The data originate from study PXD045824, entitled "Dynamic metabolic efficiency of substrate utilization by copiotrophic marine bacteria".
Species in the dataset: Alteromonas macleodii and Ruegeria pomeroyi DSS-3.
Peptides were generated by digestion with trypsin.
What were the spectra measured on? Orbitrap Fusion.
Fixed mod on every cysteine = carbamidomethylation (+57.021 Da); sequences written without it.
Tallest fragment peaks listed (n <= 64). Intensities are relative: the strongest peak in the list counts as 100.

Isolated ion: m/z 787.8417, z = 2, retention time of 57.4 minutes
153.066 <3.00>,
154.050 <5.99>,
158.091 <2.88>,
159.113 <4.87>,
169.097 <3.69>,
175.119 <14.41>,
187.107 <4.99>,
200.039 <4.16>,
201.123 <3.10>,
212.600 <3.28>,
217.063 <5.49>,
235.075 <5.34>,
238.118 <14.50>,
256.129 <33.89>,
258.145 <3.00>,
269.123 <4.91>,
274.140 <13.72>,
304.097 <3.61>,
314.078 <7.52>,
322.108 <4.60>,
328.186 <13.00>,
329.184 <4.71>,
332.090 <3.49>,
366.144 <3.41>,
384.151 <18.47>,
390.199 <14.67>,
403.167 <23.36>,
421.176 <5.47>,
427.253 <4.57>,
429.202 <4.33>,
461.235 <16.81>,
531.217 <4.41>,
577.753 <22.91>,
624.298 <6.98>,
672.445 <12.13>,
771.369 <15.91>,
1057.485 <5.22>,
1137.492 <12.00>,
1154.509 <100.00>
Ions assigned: a2 (159.113) | b2-H2O (169.097) | b2 (187.107) | int. SM(+15.99)-H2O (217.063) | int. SM(+15.99) (235.075) | b3-H2O (256.129) | y2-H2O (258.145) | int. PGN (269.123) | b3 (274.140) | int. SSM(+15.99)-H2O (304.097) | int. SSM(+15.99) (322.108) | int. PGND (384.151) | y3 (390.199) | b4-H2O (403.167) | b4 (421.176) | y4 (461.235) | int. PGNDF (531.217) | y10 2+ (577.753) | y5 (624.298) | y6 (771.369) | y10-NH3 (1137.492) | y10 (1154.509)
Call: VSSM(+15.99)PGNDFYANEK
Est. probability: 99%
Modified residues: oxidation on M4
Elemental formula: C67H99N17O25S
Theoretical neutral mass: 1573.6719 Da
Organism: Ruegeria pomeroyi